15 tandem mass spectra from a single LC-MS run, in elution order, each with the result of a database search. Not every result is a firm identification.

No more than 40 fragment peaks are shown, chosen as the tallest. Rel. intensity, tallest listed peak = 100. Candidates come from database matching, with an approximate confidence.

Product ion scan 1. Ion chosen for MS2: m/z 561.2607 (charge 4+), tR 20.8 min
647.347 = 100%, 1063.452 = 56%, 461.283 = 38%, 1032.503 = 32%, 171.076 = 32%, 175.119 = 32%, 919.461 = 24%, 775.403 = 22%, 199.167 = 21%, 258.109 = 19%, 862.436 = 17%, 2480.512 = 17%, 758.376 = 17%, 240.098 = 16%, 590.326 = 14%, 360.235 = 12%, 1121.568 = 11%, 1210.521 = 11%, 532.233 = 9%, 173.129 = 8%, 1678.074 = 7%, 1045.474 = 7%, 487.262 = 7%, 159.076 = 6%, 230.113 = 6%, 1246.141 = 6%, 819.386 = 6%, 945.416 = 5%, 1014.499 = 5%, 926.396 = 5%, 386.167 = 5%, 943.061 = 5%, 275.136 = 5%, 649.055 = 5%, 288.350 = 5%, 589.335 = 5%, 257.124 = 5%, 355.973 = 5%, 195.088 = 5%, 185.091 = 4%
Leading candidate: HGDRGPP(+15.99)GDTGFP(+15.99)GSQGETGKR (prob. 70%)
Explained peaks:
159.076  internal-TG
171.076  internal-P(+15.99)G
175.119  y1
195.088  b2
240.098  internal-P(+15.99)GS-H2O
258.109  internal-P(+15.99)GS
360.235  y3
386.167  internal-P(+15.99)GSQ
461.283  y4
532.233  b11++
590.326  y5
647.347  y6
758.376  y7-NH3
775.403  y7
862.436  y8
919.461  y9
1014.499  y10-H2O
1032.503  y10
1063.452  b11
1210.521  b12

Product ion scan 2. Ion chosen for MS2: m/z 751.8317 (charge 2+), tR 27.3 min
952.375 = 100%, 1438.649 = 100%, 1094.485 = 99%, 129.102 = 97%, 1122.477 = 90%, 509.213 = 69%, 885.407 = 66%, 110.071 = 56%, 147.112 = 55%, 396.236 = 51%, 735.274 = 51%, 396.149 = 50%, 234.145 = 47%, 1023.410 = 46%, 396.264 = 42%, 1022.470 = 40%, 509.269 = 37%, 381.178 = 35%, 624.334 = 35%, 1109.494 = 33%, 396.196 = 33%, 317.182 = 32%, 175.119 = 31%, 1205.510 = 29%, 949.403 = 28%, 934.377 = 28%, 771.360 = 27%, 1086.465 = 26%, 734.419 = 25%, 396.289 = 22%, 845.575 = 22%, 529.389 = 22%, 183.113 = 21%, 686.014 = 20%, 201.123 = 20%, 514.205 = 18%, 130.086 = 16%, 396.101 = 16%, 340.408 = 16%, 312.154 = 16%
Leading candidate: LSESHNFDAVM(+15.99)SK and a sodium ion in place of a proton (+21.982 Da), position not fixed by the fragments (prob. 90%)
Protein match: 14 kDa fatty acid-binding protein (P29498)
Explained peaks:
110.071  H immonium
129.102  y1-H2O
130.086  y1-NH3
147.112  y1
183.113  b2-H2O
201.123  b2
234.145  y2
312.154  b3-H2O
317.182  y3-CH4SO
381.178  y3
771.360  y7-CH4SO
885.407  y8-CH4SO
949.403  y8
952.375  b8
1022.470  y9-CH4SO
1023.410  b9
1086.465  y9
1094.485  a10
1109.494  y10-CH4SO
1122.477  b10
1205.510  b11-CH4SO

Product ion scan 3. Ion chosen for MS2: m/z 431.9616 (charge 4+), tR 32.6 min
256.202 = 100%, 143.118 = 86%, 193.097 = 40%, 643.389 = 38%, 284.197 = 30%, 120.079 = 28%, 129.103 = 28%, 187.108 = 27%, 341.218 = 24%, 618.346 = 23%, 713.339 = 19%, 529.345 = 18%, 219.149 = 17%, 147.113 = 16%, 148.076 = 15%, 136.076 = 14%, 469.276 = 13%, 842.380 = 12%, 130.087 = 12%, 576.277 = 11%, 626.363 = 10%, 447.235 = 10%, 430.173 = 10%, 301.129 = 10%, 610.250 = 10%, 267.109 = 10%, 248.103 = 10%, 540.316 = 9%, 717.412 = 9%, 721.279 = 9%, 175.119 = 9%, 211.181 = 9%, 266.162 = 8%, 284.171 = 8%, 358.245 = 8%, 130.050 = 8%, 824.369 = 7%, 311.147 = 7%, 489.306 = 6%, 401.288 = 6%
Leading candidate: (+57.02)-LIGQAEDVEHEYHK (prob. 70%)
Explained peaks:
129.103  y1-H2O
130.087  y1-NH3
136.076  Y immonium
143.118  a1
147.113  y1
256.202  a2
266.162  y2-H2O
267.109  internal-EH
284.171  y2
284.197  b2
301.129  internal-YH
341.218  b3
430.173  internal-HEY
447.235  y3
469.276  b4
540.316  b5
576.277  y4
713.339  y5
824.369  y6-H2O
842.380  y6

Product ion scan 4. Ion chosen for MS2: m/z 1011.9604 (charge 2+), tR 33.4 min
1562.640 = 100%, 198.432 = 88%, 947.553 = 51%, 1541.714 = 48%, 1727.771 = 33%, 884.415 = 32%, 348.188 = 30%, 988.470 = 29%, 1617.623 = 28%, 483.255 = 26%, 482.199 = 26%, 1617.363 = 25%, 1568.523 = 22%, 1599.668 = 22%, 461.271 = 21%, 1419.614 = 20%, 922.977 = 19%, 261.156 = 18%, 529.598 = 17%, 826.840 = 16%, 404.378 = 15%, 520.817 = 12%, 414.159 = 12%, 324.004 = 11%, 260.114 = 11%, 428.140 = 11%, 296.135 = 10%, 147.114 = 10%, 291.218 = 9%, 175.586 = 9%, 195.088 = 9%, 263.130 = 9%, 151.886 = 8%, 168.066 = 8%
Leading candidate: GTHGEHTESVGGIYDLSNK with a sodium ion in place of a proton (+21.982 Da); the site is not settled (prob. 40%)
Explained peaks:
147.114  y1
261.156  y2
296.135  b3
348.188  y3
461.271  y4
482.199  b5
988.470  y9
1541.714  y14
1562.640  b15
1727.771  y16

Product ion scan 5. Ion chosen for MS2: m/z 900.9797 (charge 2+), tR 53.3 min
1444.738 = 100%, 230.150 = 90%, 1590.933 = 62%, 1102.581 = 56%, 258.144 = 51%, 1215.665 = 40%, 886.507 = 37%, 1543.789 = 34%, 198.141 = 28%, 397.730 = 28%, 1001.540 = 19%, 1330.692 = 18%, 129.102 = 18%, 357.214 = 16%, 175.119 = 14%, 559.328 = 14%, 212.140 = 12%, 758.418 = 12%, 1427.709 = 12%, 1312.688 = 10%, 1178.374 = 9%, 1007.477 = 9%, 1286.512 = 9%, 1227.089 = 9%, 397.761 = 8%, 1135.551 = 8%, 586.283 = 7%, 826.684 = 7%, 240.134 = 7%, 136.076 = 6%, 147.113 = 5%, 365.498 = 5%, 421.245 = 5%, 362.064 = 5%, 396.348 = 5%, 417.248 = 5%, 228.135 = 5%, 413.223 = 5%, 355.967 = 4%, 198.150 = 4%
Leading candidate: (+57.02)-SLVNDLTDKNNLLER (prob. 70%)
Explained peaks:
175.119  y1
228.135  internal-NL
230.150  a2
240.134  b2-H2O
258.144  b2
357.214  b3
417.248  y3
586.283  b5
758.418  y6
886.507  y7
1001.540  y8
1102.581  y9
1215.665  y10
1312.688  y11-H2O
1330.692  y11
1427.709  y12-NH3
1444.738  y12
1543.789  y13

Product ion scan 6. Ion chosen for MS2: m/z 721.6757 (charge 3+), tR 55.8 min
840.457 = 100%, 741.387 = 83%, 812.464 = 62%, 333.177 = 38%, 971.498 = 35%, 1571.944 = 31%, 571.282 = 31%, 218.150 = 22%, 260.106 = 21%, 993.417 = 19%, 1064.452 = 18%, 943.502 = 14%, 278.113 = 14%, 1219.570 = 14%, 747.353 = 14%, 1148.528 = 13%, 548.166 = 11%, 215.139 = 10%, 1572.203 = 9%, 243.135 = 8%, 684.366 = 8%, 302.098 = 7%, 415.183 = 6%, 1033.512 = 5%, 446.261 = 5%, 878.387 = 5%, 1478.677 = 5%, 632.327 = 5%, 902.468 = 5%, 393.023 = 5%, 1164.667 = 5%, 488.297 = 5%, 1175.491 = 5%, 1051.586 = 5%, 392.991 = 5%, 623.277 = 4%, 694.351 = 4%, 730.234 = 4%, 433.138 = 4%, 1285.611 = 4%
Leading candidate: RLEGDIGVMQADMDDAIN(+0.98)AK (prob. 99%)
Cleavages seen: 13 of 19
Residues the ladder does not order: R1-D5, D15-A16, A19-K20
Explained peaks:
215.139  internal-LE-CO
218.150  y2
243.135  internal-LE
260.106  internal-MQ
302.098  internal-EGD
333.177  y3
415.183  internal-LEGD
433.138  internal-ADMD
446.261  y4
571.282  b5
632.327  y6
684.366  b6
741.387  b7
747.353  y7
812.464  a8
840.457  b8
878.387  y8
943.502  a9
971.498  b9
993.417  y9
1064.452  y10
1175.491  y11-NH3
1285.611  b12

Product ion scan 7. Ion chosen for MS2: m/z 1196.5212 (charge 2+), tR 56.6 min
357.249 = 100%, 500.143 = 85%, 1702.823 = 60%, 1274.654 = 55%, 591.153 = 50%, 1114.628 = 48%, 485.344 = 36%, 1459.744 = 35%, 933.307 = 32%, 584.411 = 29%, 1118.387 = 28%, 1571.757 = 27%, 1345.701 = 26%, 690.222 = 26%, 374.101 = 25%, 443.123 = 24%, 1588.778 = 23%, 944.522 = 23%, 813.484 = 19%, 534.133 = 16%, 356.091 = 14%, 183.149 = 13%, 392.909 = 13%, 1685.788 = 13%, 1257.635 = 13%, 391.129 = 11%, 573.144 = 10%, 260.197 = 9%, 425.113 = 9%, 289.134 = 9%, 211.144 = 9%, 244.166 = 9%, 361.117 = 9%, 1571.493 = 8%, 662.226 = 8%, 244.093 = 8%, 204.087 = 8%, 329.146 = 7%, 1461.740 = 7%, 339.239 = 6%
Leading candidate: C(+39.99)TEC(+57.02)GVNENAC(+57.02)GLMNDVKPLK (prob. 70%)
Explained peaks:
183.149  internal-PL-CO
211.144  internal-PL
244.093  internal-NE
260.197  y2
329.146  internal-NDV
339.239  y3-H2O
356.091  b3-H2O
357.249  y3
361.117  internal-MND
374.101  b3
391.129  internal-TEC(+57.02)
485.344  y4
534.133  b4
573.144  b5-H2O
584.411  y5
591.153  b5
662.226  a6
690.222  b6
813.484  y7
933.307  b8
944.522  y8
1114.628  y10
1118.387  b10
1257.635  y11-NH3
1274.654  y11
1345.701  y12
1459.744  y13
1571.757  y14-NH3
1588.778  y14
1685.788  y15-NH3
1702.823  y15

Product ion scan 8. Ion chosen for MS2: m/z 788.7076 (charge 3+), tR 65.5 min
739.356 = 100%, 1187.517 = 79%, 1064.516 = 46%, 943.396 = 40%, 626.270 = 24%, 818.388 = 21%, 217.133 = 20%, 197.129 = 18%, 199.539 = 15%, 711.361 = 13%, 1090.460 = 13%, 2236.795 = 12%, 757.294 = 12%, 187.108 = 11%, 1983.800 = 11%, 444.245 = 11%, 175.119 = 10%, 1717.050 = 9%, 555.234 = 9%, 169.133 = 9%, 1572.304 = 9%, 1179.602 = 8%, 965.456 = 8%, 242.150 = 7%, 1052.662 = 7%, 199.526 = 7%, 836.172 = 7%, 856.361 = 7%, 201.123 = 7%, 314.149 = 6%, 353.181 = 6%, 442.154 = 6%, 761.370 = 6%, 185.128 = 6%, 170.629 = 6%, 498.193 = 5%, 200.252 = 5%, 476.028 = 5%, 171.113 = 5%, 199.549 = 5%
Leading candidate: IASC(+57.02)GHIPVEIPFSVTNSDAVE, carrying a sodium ion in place of a proton (+21.982 Da) at an undetermined site (prob. 40%)
Explained peaks:
169.133  internal-PV-CO
171.113  internal-AV
185.128  b2
187.108  internal-SV
197.129  internal-PV
201.123  internal-VT
626.270  b6
711.361  b13++
739.356  b7
757.294  y7
818.388  b8-H2O
856.361  y8
943.396  y9
1064.516  b10
1090.460  y10
1187.517  y11

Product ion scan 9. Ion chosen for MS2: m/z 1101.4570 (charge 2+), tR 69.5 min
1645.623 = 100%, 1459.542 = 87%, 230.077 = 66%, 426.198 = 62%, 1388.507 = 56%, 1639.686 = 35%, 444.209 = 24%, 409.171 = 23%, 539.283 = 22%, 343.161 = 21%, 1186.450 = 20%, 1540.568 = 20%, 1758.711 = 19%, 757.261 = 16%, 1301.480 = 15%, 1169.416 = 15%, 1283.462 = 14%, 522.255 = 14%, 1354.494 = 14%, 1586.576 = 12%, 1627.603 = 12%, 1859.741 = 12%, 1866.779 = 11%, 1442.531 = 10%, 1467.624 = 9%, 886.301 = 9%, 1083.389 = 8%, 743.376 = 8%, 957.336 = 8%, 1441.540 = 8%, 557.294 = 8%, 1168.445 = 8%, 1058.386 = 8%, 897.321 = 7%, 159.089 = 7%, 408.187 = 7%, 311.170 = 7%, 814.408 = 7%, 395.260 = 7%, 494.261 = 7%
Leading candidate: DNLTLWASDQTAEGDVENDS plus a sodium ion in place of a proton (+21.982 Da), site not determined (prob. 90%)
Explained peaks:
159.089  W immonium
230.077  b2
343.161  b3
426.198  b4-H2O
444.209  b4
539.283  b5-H2O
557.294  b5
743.376  b6
757.261  y7
814.408  b7
886.301  y8
957.336  y9
1058.386  y10
1168.445  y11-H2O
1169.416  y11-NH3
1186.450  y11
1283.462  y12-H2O
1301.480  y12
1388.507  y13
1441.540  y14-H2O
1442.531  y14-NH3
1459.542  y14
1627.603  y15-H2O
1639.686  b15
1645.623  y15
1758.711  y16
1859.741  y17

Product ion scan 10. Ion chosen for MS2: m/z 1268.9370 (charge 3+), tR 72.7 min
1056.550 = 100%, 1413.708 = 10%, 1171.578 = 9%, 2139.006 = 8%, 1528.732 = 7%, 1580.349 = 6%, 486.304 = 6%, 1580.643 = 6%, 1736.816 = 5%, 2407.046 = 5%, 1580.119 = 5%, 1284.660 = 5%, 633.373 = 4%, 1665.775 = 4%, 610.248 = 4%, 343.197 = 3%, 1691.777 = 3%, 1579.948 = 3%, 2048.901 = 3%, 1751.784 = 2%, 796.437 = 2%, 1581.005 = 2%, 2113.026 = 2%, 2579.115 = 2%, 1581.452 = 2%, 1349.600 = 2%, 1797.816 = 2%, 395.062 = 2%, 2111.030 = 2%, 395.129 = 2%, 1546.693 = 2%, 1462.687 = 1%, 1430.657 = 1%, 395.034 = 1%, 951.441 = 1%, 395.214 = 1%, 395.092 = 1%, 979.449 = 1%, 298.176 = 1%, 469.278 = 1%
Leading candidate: AVATPESDIDRFPYELTYAHDELDPYYFPTLR (prob. 90%)
Cleavages seen: 12 of 31
Protein match: Secreted protein (A0A3Q0KV36)
Residues the ladder does not order: A1-T4, P5-E15, L16-Y18, P25-Y26, P29-R32
Explained peaks:
343.197  b4
469.278  y4-NH3
486.304  y4
633.373  y5
796.437  y6
1056.550  y8
1171.578  y9
1284.660  y10
1413.708  y11
1528.732  y12
1665.775  y13
1691.777  b15
1736.816  y14

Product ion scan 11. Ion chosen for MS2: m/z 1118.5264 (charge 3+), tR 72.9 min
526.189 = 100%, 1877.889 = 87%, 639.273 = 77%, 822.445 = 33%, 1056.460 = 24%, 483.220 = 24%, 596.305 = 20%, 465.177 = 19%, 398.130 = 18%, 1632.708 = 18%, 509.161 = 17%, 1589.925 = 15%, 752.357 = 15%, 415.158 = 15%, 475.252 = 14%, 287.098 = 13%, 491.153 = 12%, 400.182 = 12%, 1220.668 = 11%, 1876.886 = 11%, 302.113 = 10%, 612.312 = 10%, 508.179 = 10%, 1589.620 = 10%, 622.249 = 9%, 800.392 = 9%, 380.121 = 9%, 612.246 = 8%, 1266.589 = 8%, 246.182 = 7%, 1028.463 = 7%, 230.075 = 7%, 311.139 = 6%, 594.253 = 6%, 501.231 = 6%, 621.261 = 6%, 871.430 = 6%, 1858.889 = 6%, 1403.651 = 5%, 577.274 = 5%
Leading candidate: ENGN(-17.03)QLIDWYFIPAGSDDDREIPLHNDVK (prob. 20%); EN(-17.03)GNQLIDWYFIPAGSDDDREIPLHNDVK (prob. 20%)
The fragments leave the site open.
Explained peaks (best match):
230.075  internal-ND
246.182  y2
302.113  internal-DW
311.139  internal-YF
380.121  b4-H2O
398.130  b4
465.177  internal-DWY
475.252  y4
508.179  b5-H2O
509.161  b5-NH3
526.189  b5
577.274  internal-PLHND
612.246  internal-DWYF
612.312  y5
621.261  b6-H2O
622.249  b6-NH3
639.273  b6
752.357  b7
822.445  y7
1220.668  y10
1877.889  y17

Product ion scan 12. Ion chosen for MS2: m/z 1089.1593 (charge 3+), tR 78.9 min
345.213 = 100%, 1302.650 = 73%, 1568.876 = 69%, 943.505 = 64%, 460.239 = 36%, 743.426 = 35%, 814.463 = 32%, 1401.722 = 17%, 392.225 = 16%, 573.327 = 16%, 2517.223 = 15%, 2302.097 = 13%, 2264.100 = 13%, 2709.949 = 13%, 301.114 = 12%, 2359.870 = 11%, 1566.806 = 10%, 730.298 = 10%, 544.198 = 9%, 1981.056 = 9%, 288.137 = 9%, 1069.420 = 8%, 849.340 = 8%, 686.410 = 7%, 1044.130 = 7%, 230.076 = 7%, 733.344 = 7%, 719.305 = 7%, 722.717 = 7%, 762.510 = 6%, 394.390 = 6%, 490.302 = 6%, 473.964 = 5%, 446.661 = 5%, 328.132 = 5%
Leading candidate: VMGMGQNM(+15.99)GYDAQNDAYVDMIEAGIIDPTK with an M+2 precursor (prob. 50%); VMGM(+15.99)GQNMGYDAQNDAYVDMIEAGIIDPTK with an M+2 precursor (prob. 30%); VM(+15.99)GMGQNMGYDAQNDAYVDMIEAGIIDPTK with an M+2 precursor (prob. 5%)
The fragments leave the site open.
Explained peaks (best match):
230.076  internal-ND
288.137  b3
301.114  internal-NDA
345.213  y3
460.239  y4
573.327  y5
686.410  y6
743.426  y7
814.463  y8
943.505  y9
1302.650  y12
1401.722  y13

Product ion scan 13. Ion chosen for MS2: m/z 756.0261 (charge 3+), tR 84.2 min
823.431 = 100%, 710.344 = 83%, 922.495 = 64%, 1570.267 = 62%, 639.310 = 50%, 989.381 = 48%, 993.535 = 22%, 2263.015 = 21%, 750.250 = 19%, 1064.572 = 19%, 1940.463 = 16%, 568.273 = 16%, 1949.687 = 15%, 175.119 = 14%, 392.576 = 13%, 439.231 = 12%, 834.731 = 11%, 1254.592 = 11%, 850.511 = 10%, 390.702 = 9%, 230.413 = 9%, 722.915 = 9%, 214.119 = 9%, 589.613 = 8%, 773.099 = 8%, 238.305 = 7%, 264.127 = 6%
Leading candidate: N(+0.98)GSMGGMNPAAAAAAAVLAAEYTR (prob. 80%); NGSMGGMN(+0.98)PAAAAAAAVLAAEYTR (prob. 10%)
Explained peaks (best match):
175.119  y1
214.119  internal-AAA
439.231  y3
568.273  y4
639.310  y5
710.344  y6
750.250  b8
823.431  y7
922.495  y8
989.381  b11
993.535  y9
1064.572  y10

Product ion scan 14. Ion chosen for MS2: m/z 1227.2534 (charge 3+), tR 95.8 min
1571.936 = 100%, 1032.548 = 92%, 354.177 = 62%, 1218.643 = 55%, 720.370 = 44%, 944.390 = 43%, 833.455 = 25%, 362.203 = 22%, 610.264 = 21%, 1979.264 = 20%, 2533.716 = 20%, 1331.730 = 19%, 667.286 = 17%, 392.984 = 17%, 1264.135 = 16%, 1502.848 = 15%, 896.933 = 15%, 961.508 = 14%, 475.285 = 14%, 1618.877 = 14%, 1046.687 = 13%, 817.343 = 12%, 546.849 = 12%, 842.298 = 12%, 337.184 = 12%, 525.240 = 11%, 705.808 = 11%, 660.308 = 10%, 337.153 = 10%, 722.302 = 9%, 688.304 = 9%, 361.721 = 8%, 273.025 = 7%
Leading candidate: C(+57.02)LPQ(-17.03)QGNYEFASTLVC(+57.02)DPDGLLSVAQINMLNTK (prob. 15%); C(+57.02)LPQQ(-17.03)GNYEFASTLVC(+57.02)DPDGLLSVAQINMLNTK (prob. 15%); C(+57.02)LPQQGN(-17.03)YEFASTLVC(+57.02)DPDGLLSVAQINMLNTK (prob. 5%)
The fragments leave the site open.
Explained peaks (best match):
362.203  y3
475.285  y4
610.264  b5
667.286  b6
720.370  y6
833.455  y7
944.390  b8
961.508  y8
1032.548  y9
1218.643  y11
1331.730  y12

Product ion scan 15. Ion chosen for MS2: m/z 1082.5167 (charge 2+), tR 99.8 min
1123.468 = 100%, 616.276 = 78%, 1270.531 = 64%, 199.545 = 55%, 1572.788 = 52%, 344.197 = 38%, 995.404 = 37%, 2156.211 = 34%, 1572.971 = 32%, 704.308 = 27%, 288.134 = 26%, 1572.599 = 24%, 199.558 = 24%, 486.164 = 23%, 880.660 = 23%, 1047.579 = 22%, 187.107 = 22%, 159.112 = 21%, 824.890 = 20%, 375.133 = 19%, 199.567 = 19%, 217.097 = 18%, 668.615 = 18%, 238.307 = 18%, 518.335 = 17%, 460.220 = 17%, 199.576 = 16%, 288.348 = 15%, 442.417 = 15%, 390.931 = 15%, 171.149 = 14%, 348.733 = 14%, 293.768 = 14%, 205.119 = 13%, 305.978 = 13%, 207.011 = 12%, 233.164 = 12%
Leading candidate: N(+0.98)GMAQLSYEQFLTAAFSVVS (prob. 75%)
Explained peaks:
187.107  y2-H2O
205.119  y2
375.133  b4
486.164  b5-NH3
616.276  b6
995.404  b9
1123.468  b10
1270.531  b11

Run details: Material from Schistosoma mansoni was analysed. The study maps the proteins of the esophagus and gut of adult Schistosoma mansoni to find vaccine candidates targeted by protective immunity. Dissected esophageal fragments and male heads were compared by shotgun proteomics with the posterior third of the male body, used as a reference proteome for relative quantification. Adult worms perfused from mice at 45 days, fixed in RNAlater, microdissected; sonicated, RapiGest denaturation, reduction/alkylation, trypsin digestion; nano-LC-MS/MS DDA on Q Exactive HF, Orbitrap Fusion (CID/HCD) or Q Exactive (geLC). Experimental condition: material: esophageal fragment; time: adult, 45 days after mouse infection. Cleaved with trypsin.